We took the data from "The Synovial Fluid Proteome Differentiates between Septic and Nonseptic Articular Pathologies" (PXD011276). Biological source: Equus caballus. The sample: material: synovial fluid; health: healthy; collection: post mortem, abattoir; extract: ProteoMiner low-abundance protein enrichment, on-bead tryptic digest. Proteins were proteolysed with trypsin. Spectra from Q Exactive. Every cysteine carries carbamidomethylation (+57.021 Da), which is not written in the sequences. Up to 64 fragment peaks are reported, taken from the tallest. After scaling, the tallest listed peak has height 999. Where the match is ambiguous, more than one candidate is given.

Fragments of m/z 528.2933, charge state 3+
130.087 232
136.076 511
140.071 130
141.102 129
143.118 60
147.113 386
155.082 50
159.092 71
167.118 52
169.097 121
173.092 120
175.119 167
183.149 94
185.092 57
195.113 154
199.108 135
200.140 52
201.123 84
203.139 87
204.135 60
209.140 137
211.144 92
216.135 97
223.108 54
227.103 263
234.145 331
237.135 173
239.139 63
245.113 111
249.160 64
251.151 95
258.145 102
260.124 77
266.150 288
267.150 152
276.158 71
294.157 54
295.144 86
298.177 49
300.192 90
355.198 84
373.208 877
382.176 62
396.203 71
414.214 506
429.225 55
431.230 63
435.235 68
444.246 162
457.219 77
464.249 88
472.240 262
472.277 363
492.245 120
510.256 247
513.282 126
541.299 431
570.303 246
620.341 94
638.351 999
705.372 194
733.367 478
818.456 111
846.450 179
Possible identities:
1) YLHVGYIVPPAPEK: secure, 99%
Modified residues: none | Molecular formula: C77H115N17O19 | Share of listed intensity explained: 69% | Backbone bonds with an ion: 11 of 13 | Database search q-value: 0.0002 | Precursor neutral mass: 1581.858 Da
Labelled peaks:
130.087 232 y1-NH3
136.076 511 Y immonium
140.071 130 ?
141.102 129 int. PA-CO
143.118 60 ?
147.113 386 y1
155.082 50 ?
159.092 71 ?
167.118 52 int. PP-CO
169.097 121 int. PA
173.092 120 ?
175.119 167 ?
183.149 94 ?
185.092 57 ?
195.113 154 int. PP
199.108 135 int. PE-CO
200.140 52 ?
201.123 84 ?
203.139 87 ?
204.135 60 ?
209.140 137 int. HV-CO
211.144 92 ?
216.135 97 ?
223.108 54 ?
227.103 263 int. PE
234.145 331 ?
237.135 173 int. HV
239.139 63 ?
245.113 111 ?
249.160 64 a2
251.151 95 int. LH
258.145 102 y2-H2O
260.124 77 ?
266.150 288 int. PPA
267.150 152 ?
276.158 71 y2
294.157 54 int. HVG
295.144 86 ?
298.177 49 ?
300.192 90 ?
355.198 84 y3-H2O
373.208 877 y3
382.176 62 ?
396.203 71 b3-H2O
414.214 506 b3
429.225 55 ?
431.230 63 ?
435.235 68 ?
444.246 162 y4
457.219 77 int. HVGY
464.249 88 ?
472.240 262 ?
472.277 363 ?
492.245 120 int. PPAPE
510.256 247 ?
513.282 126 b4
541.299 431 y5
570.303 246 b5
620.341 94 y6-H2O
638.351 999 y6
705.372 194 a6
733.367 478 b6
818.456 111 a7
846.450 179 b7